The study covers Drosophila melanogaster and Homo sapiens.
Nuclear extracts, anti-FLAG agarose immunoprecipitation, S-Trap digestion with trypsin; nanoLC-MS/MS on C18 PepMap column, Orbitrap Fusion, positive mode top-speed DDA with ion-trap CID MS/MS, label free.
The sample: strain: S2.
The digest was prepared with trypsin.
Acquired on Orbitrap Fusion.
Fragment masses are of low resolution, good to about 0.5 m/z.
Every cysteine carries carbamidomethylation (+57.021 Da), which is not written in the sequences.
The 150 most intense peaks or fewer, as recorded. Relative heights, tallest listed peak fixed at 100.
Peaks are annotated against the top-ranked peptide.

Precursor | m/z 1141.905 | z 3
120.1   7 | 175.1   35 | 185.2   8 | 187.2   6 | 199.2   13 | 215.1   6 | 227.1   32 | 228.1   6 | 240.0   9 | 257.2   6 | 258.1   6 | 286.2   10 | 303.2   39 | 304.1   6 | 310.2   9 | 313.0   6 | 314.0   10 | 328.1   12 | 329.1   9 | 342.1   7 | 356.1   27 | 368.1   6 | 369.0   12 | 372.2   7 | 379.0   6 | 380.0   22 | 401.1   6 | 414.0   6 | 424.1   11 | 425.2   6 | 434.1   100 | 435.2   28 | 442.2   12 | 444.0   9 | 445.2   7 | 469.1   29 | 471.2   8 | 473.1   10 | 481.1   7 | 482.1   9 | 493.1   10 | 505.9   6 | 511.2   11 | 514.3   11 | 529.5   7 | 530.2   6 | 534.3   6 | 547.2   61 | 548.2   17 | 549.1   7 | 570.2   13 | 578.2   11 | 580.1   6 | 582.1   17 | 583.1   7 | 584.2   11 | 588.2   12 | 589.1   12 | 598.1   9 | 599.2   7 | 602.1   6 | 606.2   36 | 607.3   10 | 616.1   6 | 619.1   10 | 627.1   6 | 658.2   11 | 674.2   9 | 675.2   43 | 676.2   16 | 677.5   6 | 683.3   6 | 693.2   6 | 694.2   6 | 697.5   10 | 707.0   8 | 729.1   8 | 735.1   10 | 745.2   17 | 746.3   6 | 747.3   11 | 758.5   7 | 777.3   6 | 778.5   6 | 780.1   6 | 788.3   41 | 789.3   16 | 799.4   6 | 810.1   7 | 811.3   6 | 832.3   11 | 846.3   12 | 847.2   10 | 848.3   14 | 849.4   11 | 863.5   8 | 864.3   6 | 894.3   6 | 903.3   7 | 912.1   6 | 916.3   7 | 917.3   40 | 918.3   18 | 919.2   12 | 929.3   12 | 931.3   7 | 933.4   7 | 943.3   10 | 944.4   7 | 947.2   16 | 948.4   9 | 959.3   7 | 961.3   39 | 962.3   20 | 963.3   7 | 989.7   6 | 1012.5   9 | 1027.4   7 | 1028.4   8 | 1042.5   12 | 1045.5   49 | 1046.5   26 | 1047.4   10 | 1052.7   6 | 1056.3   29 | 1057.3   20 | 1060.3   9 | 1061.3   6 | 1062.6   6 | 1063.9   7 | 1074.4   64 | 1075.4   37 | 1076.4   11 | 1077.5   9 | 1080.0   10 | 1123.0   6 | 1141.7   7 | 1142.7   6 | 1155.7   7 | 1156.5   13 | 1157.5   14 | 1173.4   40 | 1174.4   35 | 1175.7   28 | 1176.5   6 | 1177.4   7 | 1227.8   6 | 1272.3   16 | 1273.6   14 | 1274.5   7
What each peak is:
| m/z | ion |
|---|---|
| 175.1 | y1 +R |
| 303.2 | y2 +Q |
| 434.1 | y3 +M |
| 547.2 | y4 +I |
| 675.2 | y5 +Q |
| 788.3 | y6 +L |
| 917.3 | y7 +E |
| 1045.5 | y8 +Q |
| 1173.4 | y9 +Q |
| 1062.6 | y18²⁺ |
| 1175.7 | y20²⁺ +PE |
| 227.1 | b2 +LL |
| 328.1 | b3 +T |
| 606.2 | b5 +YD |
| 832.3 | b7 +PE |
| 961.3 | b8 +E |
| 1074.4 | b9 +I |
| 530.2 | y4-NH3 |
| 1028.4 | y8-NH3 |
| 1156.5 | y9-NH3 |
| 588.2 | b5-H2O |
| 199.2 | a2 |
| 120.1 | F immonium |
| 435.2 | y3+i |
| 548.2 | y4+i |
| 607.3 | b5+i |
| 676.2 | y5+i |
| 789.3 | y6+i |
| 918.3 | y7+i |
| 962.3 | b8+i |
| 1046.5 | y8+i |
| 1075.4 | b9+i |
| 1174.4 | y9+i |
Suggested sequence: LLTYDPEEIPESQSSFTTLVQQELQIMQR
Estimated probability: 0.99
Also possible: none close
Chemical formula: C150H239N37O52S; Intensity explained: 47%; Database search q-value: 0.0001; Source protein: Chromatin associated kinesin related protein (KLP38B) (neb, O18390); Protein's organism: Drosophila melanogaster; Measured neutral mass: 3422.693 Da; Residues whose order the peaks leave open: Y4-D5, P6-E7, P10-E11, S12-V20